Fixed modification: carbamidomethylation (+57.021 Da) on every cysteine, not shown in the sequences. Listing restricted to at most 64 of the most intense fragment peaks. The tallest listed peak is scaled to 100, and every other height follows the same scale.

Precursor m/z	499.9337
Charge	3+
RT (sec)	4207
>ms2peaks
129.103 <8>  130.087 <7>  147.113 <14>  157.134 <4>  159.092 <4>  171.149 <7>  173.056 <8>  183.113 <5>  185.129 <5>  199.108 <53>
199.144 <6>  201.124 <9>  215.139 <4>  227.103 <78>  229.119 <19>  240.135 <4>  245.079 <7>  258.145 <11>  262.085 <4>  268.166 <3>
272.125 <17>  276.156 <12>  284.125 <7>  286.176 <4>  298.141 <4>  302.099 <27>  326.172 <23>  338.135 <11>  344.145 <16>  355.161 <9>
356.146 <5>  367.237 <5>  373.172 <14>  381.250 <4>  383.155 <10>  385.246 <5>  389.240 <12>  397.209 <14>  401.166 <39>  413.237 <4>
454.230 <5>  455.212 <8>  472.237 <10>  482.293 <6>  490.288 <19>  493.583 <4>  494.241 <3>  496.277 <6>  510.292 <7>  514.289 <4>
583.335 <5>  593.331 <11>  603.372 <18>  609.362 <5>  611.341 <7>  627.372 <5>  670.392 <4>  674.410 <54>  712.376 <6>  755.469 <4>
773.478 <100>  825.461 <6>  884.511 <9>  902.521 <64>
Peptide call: M[+15.9949]NLGQILETHLGR [fair, 70%] or VFVKEFEETLEK [speculative, 15%] or other [speculative, 15%]
Neutral mass: 1496.779 Da
Matched peaks, taking the likeliest candidate:
- 262.09: b2
- 413.24: y7++
- 482.29: y4
- 583.34: y5
- 712.38: y6
- 825.46: y7

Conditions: In terms of species, the sample is from Moorella thermoacetica ATCC 39073. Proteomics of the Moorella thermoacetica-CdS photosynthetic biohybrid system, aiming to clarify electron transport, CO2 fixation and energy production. Proteins were cut into peptides with trypsin. MS/MS on Orbitrap Fusion Lumos, fragmentation by HCD.